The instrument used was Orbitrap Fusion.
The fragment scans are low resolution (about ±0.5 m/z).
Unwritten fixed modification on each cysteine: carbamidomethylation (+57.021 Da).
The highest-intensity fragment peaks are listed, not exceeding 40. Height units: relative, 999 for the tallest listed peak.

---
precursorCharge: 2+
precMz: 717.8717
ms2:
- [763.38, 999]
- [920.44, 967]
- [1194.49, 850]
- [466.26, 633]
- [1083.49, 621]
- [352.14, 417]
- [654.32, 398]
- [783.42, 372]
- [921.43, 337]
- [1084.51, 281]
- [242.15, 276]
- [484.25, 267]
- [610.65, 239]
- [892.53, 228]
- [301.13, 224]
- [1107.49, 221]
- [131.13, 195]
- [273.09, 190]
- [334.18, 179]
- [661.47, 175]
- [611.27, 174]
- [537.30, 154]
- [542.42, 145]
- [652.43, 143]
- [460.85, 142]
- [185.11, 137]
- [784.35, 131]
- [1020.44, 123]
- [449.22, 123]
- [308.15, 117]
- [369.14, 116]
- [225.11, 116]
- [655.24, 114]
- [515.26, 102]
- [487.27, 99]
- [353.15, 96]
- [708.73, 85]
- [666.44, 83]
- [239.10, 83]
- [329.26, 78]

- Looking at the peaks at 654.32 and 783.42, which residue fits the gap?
  The match is glutamate (E): gap 129.10, residue mass 129.04.

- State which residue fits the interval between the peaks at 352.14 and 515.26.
  Subtraction gives 163.12, which matches the residue mass of tyrosine (Y) (163.06).

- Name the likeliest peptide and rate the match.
  LTHYHEGLPTTR[+10.0083] (almost certain)

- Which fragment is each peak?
  m/z 185.11: y1
m/z 334.18: b3-H2O
m/z 352.14: b3
m/z 353.15: b3 isotope
m/z 369.14: y3-H2O
m/z 460.85: y8++
m/z 466.26: y4-H2O
m/z 484.25: y4
m/z 487.27: a4
m/z 515.26: b4
m/z 542.42: y9++
m/z 611.27: y10++
m/z 652.43: b5 or y11-H2O++
m/z 654.32: y6
m/z 655.24: y6 isotope
m/z 661.47: y11++
m/z 708.73: precursor-H2O++
m/z 763.38: b6-H2O
m/z 783.42: y7
m/z 784.35: y7 isotope
m/z 920.44: y8
m/z 921.43: y8 isotope
m/z 1020.44: a9
m/z 1083.49: y9
m/z 1084.51: y9 isotope

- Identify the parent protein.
  Procollagen-lysine,2-oxoglutarate 5-dioxygenase 1 (PLOD1, Q02809), residues 704 to 715.

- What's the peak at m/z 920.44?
  The ion y8 accounts for m/z 920.44: the last 8 residues (HEGLPTTR), charge 1+.